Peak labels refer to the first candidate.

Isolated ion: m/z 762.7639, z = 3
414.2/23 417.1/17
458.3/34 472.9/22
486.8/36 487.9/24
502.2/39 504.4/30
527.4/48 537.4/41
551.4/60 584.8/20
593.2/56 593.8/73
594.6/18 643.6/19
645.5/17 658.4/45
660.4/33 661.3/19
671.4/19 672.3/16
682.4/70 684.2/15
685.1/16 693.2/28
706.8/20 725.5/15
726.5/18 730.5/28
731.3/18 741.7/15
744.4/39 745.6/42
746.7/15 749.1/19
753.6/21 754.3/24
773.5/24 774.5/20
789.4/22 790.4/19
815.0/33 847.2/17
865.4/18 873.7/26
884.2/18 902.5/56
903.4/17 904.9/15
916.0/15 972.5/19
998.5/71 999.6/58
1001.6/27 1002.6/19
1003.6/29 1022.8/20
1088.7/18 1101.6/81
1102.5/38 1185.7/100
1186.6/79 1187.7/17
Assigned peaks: y4 (458.3), y6 +TV (658.4), y7 +D (773.5), y8 +E (902.5), y9 +V (1001.6), y10 +S (1088.7), y11 +P (1185.7), y11^2 (593.8), b7 (873.7), b8^2 +V (486.8), b9 +E (1101.6), b9^2 (551.4), b11^2 +PS (643.6), b12^2 +V (693.2), b15^2 +EDT (865.4), y8 M+1 (903.4), y9 M+1 (1002.6), b9 M+1 (1102.5), y11 M+1 (1186.6)
Candidate: RFQKVDVVEPSVEDTVGILR (0.99)
Formula: C101H168N28O32
Precursor mass error: +14.0 ppm
Backbone bonds with an ion: 10 of 19
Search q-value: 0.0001

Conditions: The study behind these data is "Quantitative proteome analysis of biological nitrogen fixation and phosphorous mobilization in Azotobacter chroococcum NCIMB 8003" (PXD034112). Recorded for this sample: organism: Azotobacter chroococcum; strain: NCIMB 8003; material: cells. Enzymatic digestion was performed using trypsin. Fragmentation was carried out by CID, with Orbitrap Fusion as the instrument. Low-resolution MS/MS; allow 0.5 m/z on fragment masses.